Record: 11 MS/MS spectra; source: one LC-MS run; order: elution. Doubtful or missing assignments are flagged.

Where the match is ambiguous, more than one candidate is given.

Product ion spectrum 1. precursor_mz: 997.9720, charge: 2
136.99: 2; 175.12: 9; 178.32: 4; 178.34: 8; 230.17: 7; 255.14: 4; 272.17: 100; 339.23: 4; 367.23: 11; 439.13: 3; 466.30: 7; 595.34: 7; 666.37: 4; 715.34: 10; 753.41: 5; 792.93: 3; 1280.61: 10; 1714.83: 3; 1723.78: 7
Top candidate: [+229.1629]-HVEASGGSGPGDSGPSDPR
Probability: 90%
Other candidates: none in contention
Mass error: +0.1 ppm
Bonds covered: 8 of 18
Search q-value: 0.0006
Residues the ladder does not order: G6-D12, S13-D17
Fragment assignments: {"175.12": "y1", "230.17": "intact tag", "255.14": "y2-NH3", "272.17": "y2", "339.23": "a1", "367.23": "b1", "466.30": "b2", "595.34": "b3", "666.37": "b4", "715.34": "y7", "753.41": "b5", "1280.61": "b12", "1723.78": "b17"}

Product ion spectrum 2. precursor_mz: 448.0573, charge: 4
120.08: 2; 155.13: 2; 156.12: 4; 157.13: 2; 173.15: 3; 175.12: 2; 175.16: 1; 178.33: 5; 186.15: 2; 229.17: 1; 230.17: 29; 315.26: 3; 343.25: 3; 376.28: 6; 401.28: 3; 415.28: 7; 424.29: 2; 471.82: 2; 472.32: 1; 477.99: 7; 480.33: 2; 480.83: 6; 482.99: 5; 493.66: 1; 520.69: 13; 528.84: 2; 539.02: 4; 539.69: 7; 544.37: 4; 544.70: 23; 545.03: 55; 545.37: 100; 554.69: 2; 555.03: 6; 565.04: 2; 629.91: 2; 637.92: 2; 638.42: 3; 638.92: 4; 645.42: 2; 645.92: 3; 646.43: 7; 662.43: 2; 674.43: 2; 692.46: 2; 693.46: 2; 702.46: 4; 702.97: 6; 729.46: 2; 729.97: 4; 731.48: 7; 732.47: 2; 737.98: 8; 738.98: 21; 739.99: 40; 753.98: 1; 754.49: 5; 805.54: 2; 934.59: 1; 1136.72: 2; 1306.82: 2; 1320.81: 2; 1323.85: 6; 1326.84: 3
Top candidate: [+229.1629]-IK[+229.1629]ELNK[+229.1629]K[+229.1629]
Probability: 90%
Other candidates: none in contention
Mass error: -0.4 ppm
Bonds covered: 5 of 6
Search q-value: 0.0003
Residues the ladder does not order: K2-E3
Fragment assignments: {"230.17": "intact tag", "315.26": "a1", "343.25": "b1", "376.28": "y1", "415.28": "b3++", "424.29": "y3++", "471.82": "b4++", "472.32": "y4-NH3++", "480.83": "y4++", "482.99": "y6+++", "528.84": "b5++"}

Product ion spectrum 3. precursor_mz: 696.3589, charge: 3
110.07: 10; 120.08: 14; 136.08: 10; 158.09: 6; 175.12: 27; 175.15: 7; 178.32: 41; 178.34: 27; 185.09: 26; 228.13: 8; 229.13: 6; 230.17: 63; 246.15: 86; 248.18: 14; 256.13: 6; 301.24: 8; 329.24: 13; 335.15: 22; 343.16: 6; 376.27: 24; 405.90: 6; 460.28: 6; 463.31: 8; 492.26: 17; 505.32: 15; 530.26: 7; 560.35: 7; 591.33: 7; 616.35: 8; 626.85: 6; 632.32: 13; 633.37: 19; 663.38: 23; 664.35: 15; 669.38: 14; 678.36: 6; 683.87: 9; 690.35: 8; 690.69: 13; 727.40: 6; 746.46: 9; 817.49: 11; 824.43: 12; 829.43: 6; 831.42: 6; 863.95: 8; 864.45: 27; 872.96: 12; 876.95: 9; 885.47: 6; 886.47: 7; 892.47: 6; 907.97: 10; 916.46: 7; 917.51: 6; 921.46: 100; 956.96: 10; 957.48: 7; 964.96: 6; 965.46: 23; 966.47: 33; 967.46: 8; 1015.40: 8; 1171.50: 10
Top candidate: [+42.0106]-AAASPLRDC[+57.0215]QAWK[+229.1629]DAR
Probability: 90%
Other candidates: none in contention
Mass error: -1.5 ppm
Bonds covered: 7 of 15
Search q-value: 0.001
Residues the ladder does not order: A1-A2, P5-D8, C9-K13
Fragment assignments: {"158.09": "y1-NH3", "175.12": "y1", "185.09": "b2", "228.13": "a3", "229.13": "y2-NH3", "230.17": "intact tag", "246.15": "y2", "256.13": "b3", "343.16": "b4", "632.32": "y8++", "690.35": "p-H2O+++", "690.69": "p-NH3+++", "824.43": "b8", "863.95": "b13++", "864.45": "y12-NH3++", "872.96": "y12++", "921.46": "b14++"}

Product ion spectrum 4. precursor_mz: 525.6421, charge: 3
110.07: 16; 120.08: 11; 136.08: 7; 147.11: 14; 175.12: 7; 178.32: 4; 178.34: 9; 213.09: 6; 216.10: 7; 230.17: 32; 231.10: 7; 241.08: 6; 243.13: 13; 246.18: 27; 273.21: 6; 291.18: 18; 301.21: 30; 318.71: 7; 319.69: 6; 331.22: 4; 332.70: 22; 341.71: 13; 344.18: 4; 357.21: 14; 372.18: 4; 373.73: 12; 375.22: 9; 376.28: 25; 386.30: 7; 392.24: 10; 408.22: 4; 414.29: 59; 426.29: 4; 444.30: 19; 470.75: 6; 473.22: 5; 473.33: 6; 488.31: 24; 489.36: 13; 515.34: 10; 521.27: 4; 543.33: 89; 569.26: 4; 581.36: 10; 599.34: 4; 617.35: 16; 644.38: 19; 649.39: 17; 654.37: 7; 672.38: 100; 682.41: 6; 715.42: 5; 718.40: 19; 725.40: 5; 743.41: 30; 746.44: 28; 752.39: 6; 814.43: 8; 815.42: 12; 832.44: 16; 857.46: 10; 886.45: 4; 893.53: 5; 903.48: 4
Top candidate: [+229.1629]-TIHTFPC[+57.0215]LK[+229.1629]
Probability: 99%
Other candidates: none in contention
Mass error: -0.7 ppm
Bonds covered: 8 of 8
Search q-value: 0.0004
Residues the ladder does not order: none
Fragment assignments: {"110.07": "H immonium", "120.08": "F immonium", "230.17": "intact tag", "291.18": "b3++", "331.22": "b1", "332.70": "b4-H2O++", "341.71": "b4++", "373.73": "y4++", "376.28": "y1", "426.29": "b2-H2O", "444.30": "b2", "489.36": "y2", "581.36": "b3", "649.39": "y3", "682.41": "b4", "746.44": "y4"}

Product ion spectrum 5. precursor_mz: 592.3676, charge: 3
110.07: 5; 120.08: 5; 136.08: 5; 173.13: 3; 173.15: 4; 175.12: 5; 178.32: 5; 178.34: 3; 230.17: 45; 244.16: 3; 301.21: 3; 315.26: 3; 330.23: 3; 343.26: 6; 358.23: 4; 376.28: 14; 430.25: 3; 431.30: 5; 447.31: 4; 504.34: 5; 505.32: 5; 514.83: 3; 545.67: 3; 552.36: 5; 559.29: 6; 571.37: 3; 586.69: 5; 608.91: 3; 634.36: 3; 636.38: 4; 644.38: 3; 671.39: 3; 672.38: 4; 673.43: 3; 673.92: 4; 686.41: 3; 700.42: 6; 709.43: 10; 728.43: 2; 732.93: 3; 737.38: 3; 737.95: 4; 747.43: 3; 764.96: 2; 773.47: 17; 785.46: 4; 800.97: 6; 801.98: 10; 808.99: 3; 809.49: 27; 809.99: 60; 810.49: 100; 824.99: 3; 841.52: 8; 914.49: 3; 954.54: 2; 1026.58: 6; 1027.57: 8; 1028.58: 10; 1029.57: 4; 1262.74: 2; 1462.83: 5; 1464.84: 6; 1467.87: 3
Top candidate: [+229.1629]-QALEK[+229.1629]LEEK[+229.1629]
Probability: 90%
Other candidates: none in contention
Mass error: +0.0 ppm
Bonds covered: 7 of 8
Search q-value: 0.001
Residues the ladder does not order: L3-E4
Fragment assignments: {"230.17": "intact tag", "330.23": "a1", "358.23": "b1", "376.28": "y1", "505.32": "y2", "514.83": "b5++", "571.37": "b6++", "586.69": "p-NH3+++", "634.36": "y3", "671.39": "b4", "673.92": "y7++", "700.42": "b8++", "709.43": "y8++", "747.43": "y4"}

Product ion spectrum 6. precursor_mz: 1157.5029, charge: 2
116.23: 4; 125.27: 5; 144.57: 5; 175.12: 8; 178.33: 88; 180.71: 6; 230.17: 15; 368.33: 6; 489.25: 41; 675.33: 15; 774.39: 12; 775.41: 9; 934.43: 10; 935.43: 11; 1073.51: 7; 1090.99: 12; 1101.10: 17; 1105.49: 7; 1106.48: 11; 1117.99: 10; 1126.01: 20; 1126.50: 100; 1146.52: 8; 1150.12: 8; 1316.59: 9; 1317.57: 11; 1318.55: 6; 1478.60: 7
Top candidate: [+229.1629]-SGDWVC[+57.0215]PNPSC[+57.0215]GNM[+15.9949]NFAR
Probability: 90%
Other candidates: none in contention
Mass error: -0.7 ppm
Bonds covered: 5 of 17
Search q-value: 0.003
Residues the ladder does not order: S1-D3, P7-A17
Fragment assignments: {"175.12": "y1", "230.17": "intact tag", "489.25": "b3", "675.33": "b4", "774.39": "b5", "934.43": "b6", "935.43": "b6 isotope", "1105.49": "y10-CH4SO"}

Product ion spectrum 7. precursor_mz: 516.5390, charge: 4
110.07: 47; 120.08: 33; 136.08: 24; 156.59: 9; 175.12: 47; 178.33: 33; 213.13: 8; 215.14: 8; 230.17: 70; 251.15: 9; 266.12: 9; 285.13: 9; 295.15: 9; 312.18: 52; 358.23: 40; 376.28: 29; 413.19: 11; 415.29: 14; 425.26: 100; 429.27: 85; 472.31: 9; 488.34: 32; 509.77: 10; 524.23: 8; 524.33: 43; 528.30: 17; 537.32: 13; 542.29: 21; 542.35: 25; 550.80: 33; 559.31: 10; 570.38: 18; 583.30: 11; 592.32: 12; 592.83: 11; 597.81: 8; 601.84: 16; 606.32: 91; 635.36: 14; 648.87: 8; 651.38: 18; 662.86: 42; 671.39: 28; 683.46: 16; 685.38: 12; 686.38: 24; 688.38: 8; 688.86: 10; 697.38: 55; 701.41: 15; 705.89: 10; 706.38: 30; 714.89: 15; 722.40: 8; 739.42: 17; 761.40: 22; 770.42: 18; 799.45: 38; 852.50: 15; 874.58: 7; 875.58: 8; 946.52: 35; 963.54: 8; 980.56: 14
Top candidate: [+229.1629]-QALEQFHQLSQVLHR
Probability: 99%
Other candidates: none in contention
Mass error: -0.3 ppm
Bonds covered: 14 of 14
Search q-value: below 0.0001
Residues the ladder does not order: none
Fragment assignments: {"110.07": "H immonium", "120.08": "F immonium", "156.59": "y2++", "175.12": "y1", "213.13": "y3++", "230.17": "intact tag", "251.15": "int. LH", "266.12": "int. HQ", "285.13": "int. FH", "295.15": "y2-NH3", "312.18": "y2", "358.23": "b1", "413.19": "int. QFH", "425.26": "y3", "429.27": "b2", "524.33": "y4", "542.35": "b3", "550.80": "y9-NH3++", "559.31": "y9++", "597.81": "b8-NH3++", "606.32": "b8++", "635.36": "y5-NH3", "662.86": "b9++", "671.39": "b4", "688.38": "p+++", "697.38": "b10-H2O++", "706.38": "b10++", "722.40": "y6-NH3", "739.42": "y6", "761.40": "y12++", "770.42": "b11++", "799.45": "b5", "852.50": "y7", "946.52": "b6", "963.54": "y8-NH3", "980.56": "y8"}

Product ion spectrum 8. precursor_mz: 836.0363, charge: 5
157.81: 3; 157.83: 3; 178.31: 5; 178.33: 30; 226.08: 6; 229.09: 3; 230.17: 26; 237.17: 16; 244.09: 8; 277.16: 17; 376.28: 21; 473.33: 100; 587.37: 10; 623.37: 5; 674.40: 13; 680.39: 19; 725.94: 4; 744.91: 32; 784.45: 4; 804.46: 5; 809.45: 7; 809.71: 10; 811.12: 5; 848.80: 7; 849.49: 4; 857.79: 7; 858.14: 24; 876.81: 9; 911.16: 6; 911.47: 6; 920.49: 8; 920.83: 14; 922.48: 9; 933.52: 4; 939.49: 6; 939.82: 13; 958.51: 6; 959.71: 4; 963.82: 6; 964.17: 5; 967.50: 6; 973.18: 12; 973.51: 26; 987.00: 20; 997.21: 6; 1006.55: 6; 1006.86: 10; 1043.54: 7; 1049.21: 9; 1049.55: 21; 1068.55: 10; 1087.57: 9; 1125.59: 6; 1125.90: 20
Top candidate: [+229.1629]-GSLGSQGAK[+229.1629]DEPEEELQK[+229.1629]GMGTVEGGDQSNPK[+229.1629]
Probability: 99%
Other candidates: none in contention
Mass error: -0.3 ppm
Bonds covered: 15 of 31
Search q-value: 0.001
Residues the ladder does not order: G1-D10, P12-E14, Q17-K18, V23-E24, G25-Q28
Fragment assignments: {"230.17": "intact tag", "237.17": "y2++", "244.09": "int. DQ", "376.28": "y1", "473.33": "y2", "587.37": "y3", "674.40": "y4", "680.39": "b10++", "744.91": "b11++", "784.45": "y5-H2O", "857.79": "b18+++", "876.81": "b19+++", "920.49": "b20+++", "920.83": "b20+++ isotope", "922.48": "b14++", "939.49": "b21+++", "939.82": "b21+++ isotope", "973.18": "b22+++", "973.51": "y15-NH3++", "987.00": "b15++", "1043.54": "b16++", "1049.21": "b24+++", "1049.55": "b24+++ isotope"}

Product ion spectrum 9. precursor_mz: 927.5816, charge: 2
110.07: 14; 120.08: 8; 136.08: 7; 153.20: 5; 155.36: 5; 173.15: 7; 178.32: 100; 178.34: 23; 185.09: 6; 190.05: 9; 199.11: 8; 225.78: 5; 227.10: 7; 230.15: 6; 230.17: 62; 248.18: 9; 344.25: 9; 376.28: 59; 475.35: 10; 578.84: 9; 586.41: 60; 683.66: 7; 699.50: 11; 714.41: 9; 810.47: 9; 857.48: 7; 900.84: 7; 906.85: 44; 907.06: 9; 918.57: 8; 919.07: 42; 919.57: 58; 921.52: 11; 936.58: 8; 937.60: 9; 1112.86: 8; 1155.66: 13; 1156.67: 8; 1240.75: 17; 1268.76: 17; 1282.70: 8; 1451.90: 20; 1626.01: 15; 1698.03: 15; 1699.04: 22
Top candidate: [+229.1629]-RAQEILSQLPIK[+229.1629]
Probability: 90%
Other candidates: none in contention
Mass error: -1.0 ppm
Bonds covered: 4 of 11
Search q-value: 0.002
Residues the ladder does not order: R1-E4, I5-Q8, P10-I11
Fragment assignments: {"230.17": "intact tag", "376.28": "y1", "586.41": "y3", "699.50": "y4", "714.41": "b4", "810.47": "b5-NH3", "918.57": "p-H2O++", "919.07": "p-NH3++", "919.57": "p-NH3++ isotope", "1155.66": "b8", "1240.75": "a9", "1268.76": "b9"}

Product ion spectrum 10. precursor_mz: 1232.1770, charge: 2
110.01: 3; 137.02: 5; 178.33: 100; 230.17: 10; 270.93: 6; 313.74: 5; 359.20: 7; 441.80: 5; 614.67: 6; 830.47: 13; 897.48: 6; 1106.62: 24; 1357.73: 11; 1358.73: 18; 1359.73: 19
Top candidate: [+229.1629]-QK[+229.1629]EFDPTITDASLSLPSR
Probability: 60%
Other candidates: none in contention
Fragment assignments: {"230.17": "intact tag", "359.20": "y3", "830.47": "y8", "1106.62": "b5", "1357.73": "y13", "1358.73": "y13 isotope", "1359.73": "y13 2nd isotope"}

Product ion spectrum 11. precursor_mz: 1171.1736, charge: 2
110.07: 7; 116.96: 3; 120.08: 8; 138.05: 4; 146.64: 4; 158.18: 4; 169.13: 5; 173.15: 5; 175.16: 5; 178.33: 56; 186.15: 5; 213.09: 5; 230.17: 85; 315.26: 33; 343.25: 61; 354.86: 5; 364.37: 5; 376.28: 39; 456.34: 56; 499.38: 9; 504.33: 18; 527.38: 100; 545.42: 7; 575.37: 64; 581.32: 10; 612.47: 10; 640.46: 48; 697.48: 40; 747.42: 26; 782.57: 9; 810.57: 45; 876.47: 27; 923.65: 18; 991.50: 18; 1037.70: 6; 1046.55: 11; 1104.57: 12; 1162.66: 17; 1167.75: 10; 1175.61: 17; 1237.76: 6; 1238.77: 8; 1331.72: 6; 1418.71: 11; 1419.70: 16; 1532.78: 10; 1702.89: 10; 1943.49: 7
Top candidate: [+229.1629]-ILAIGLINEALDEGDAQK[+229.1629]
Probability: 99%
Other candidates: none in contention
Mass error: +0.9 ppm
Bonds covered: 16 of 17
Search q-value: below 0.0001
Residues the ladder does not order: G14-D15
Fragment assignments: {"230.17": "intact tag", "315.26": "a1", "343.25": "b1", "376.28": "y1", "456.34": "b2", "499.38": "a3", "504.33": "y2", "527.38": "b3", "575.37": "y3", "612.47": "a4", "640.46": "b4", "697.48": "b5", "747.42": "y5", "782.57": "a6", "810.57": "b6", "876.47": "y6", "923.65": "b7", "991.50": "y7", "1037.70": "b8", "1104.57": "y8", "1162.66": "p-NH3++", "1175.61": "y9", "1237.76": "b10", "1238.77": "b10 isotope", "1418.71": "y11"}

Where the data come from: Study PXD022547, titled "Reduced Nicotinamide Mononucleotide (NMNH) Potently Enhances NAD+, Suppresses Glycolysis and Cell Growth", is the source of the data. Organism of origin: Homo sapiens. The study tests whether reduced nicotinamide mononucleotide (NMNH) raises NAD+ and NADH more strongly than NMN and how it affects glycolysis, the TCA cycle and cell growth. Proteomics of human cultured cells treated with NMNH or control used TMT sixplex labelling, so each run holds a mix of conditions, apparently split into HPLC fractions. Experimental condition: material: cultured cells. The sample was digested using trypsin. The fragmentation method was HCD, and the measurements were made on Orbitrap Fusion Lumos.